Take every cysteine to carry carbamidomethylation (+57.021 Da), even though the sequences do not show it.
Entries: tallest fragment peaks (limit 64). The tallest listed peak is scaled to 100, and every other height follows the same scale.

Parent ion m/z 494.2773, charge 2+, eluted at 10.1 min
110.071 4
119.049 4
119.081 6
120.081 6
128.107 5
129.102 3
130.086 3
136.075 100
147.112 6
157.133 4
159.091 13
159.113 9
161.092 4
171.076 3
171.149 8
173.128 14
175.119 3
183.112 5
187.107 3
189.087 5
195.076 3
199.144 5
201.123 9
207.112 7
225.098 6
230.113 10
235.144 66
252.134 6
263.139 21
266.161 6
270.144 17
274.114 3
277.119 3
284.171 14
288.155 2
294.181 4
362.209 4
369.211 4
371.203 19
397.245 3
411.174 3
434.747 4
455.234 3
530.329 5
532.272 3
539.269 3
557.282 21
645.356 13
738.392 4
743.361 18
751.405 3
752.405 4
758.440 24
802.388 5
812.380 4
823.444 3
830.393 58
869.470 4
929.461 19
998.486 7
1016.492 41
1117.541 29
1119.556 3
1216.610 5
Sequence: TQIDELLR (prob. 90%)
Formula: C42H74N12O15 | Theoretical neutral mass: 986.5397 Da | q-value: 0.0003 | Residues the ladder does not order: T1-Q2, E5-L7
Interpreted peaks: y1+ 175.12 | y4+ 530.33 | y5+ 645.36 | y6+ 758.44 | b2+ 230.11 | y7-NH3+ 869.47 | y7-H2O++ 434.75

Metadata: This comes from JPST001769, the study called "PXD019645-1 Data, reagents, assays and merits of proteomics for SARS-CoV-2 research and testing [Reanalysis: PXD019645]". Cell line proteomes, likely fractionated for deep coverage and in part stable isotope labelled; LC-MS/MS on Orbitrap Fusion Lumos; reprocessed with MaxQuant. Digest: trypsin. Instrument used: Orbitrap Fusion Lumos.